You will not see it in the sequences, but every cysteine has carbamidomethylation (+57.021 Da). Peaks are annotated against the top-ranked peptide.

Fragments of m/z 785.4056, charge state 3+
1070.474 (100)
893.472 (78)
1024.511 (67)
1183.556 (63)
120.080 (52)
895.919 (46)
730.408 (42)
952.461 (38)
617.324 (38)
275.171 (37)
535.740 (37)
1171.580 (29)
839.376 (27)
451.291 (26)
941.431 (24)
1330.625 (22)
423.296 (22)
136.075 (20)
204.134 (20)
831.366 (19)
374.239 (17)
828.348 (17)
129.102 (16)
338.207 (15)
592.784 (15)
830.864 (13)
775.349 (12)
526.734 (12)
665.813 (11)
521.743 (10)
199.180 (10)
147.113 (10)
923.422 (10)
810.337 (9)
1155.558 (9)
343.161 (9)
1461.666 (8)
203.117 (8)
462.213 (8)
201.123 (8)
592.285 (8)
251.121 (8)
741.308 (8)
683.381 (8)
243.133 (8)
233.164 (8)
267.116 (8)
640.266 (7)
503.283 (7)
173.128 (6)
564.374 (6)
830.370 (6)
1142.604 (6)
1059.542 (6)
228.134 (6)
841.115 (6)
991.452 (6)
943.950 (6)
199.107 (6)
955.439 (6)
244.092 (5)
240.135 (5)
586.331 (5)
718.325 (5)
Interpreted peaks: 147.113 -> y1 +K, 275.171 -> y2 +Q, 1059.542 -> y9, 718.325 -> y12(2+) +CTD, 775.349 -> y13(2+) +N, 839.376 -> y14(2+) +Q, 895.919 -> y15(2+) +L, 952.461 -> y16(2+) +L, 338.207 -> b3 +(-17.03)-QLL, 451.291 -> b4 +I, 564.374 -> b5 +L, 129.102 -> y1-18, 830.370 -> y14-18(2+), 830.864 -> y14-17(2+), 943.950 -> y16-17(2+), 423.296 -> a4, 831.366 -> y14-17(2+)+i
First choice: (-17.03)-QLLILLQNCTDEGEREAIQK - 90%
PTMs: cyclisation to pyroglutamate on the N-terminus
Bond coverage: 9 of 19
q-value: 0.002
Source protein: Ribonuclease P/MRP protein subunit POP5 (POP5, Q969H6)
Position in protein: 121-140
Measured neutral mass: 2353.195 Da
Order not fixed by the main ion series: Q1-L3, C9-D11, E12-I18

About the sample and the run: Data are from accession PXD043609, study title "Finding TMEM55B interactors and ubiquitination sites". Sample: Homo sapiens. Recorded for this sample: strain: U2OS; material: cells; genotype: overexpression of TMEM55B-GFP; extract: GFP immunoprecipitation, gel bands. Proteins were cut into peptides with trypsin. MS2 spectra: HCD, acquired on Orbitrap Fusion Lumos.